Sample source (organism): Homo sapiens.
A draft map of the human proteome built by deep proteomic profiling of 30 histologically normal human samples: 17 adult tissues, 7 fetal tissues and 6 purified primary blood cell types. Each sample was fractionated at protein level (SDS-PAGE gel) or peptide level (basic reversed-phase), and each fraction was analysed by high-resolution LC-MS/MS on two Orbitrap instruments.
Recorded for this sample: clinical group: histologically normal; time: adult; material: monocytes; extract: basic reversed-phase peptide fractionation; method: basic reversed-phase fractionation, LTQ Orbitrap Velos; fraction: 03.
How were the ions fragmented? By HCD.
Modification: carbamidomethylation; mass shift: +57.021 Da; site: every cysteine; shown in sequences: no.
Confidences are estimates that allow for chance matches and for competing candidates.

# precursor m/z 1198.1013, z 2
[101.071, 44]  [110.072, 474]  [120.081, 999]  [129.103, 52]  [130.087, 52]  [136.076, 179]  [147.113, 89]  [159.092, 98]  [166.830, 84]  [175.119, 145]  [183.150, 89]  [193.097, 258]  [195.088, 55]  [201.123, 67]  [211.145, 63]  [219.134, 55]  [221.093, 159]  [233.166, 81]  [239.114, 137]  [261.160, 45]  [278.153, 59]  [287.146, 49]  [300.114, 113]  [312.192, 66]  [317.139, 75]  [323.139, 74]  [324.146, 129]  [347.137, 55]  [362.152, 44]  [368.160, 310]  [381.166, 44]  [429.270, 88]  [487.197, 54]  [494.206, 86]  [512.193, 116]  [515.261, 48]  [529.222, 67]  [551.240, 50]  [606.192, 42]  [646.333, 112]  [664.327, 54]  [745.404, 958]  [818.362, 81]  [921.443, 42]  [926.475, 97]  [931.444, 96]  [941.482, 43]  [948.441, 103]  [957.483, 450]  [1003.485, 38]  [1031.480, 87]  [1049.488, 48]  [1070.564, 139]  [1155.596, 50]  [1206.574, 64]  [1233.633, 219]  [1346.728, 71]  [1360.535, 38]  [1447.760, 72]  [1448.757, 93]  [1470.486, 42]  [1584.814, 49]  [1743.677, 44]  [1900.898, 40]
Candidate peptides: {"GYFLSGWHTIYLPDCRPLTV": 0.99}
Mass error: +2.1 ppm | Share of listed intensity explained: 73% | Organism: Homo sapiens
Marked peaks: 110.072 is immonium H; 120.081 is immonium F; 136.076 is immonium Y; 159.092 is immonium W; 183.150 is internal-LP-CO; 193.097 is a2; 201.123 is y2-H2O; 211.145 is internal-LP; 219.134 is y2; 221.093 is b2; 233.166 is internal-FL-CO; 239.114 is internal-HT; 261.160 is internal-FL; 312.192 is internal-PLT; 317.139 is internal-CR; 324.146 is internal-WH; 368.160 is b3; 381.166 is internal-GWH; 429.270 is y4; 515.261 is internal-HTIY; 529.222 is internal-PDCR; 745.404 is y6; 948.441 is b8; 957.483 is y8; 1031.480 is b9-H2O; 1049.488 is b9; 1070.564 is y9; 1233.633 is y10; 1346.728 is y11; 1447.760 is y12; 1448.757 is y12 13C; 1584.814 is y13